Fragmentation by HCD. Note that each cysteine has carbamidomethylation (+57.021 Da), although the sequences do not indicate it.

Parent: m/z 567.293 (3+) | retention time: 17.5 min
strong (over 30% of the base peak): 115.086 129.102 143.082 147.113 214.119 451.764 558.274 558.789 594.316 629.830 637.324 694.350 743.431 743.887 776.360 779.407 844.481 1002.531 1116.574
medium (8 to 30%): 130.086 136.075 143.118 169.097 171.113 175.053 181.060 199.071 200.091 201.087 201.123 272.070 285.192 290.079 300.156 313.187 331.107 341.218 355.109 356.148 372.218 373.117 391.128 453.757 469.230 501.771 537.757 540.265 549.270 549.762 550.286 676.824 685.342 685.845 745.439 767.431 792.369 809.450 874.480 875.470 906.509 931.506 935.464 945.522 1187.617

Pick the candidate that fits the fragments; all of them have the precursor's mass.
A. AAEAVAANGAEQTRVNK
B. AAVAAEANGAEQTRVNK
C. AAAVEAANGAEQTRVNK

Which one? C, AAAVEAANGAEQTRVNK. Matched b and y ions per candidate: 13 for A, 14 for B and 17 for C.

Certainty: 0.99
Peak identities: [(115.086, "a2"), (129.102, "y1-H2O"), (130.086, "y1-NH3"), (143.082, "b2"), (143.118, "int. AV-CO"), (147.113, "y1"), (171.113, "int. AV"), (201.087, "int. EA"), (214.119, "b3"), (285.192, "a4"), (300.156, "int. AVE"), (313.187, "b4"), (501.771, "y9^2"), (550.286, "y10-NH3^2"), (558.789, "y10^2"), (594.316, "y11^2"), (629.830, "y12^2"), (685.342, "y13-H2O^2"), (685.845, "y13-NH3^2"), (694.350, "y13^2"), (743.887, "y14^2"), (745.439, "y6"), (779.407, "y15^2"), (874.480, "y7"), (945.522, "y8"), (1002.531, "y9"), (1116.574, "y10"), (1187.617, "y11")]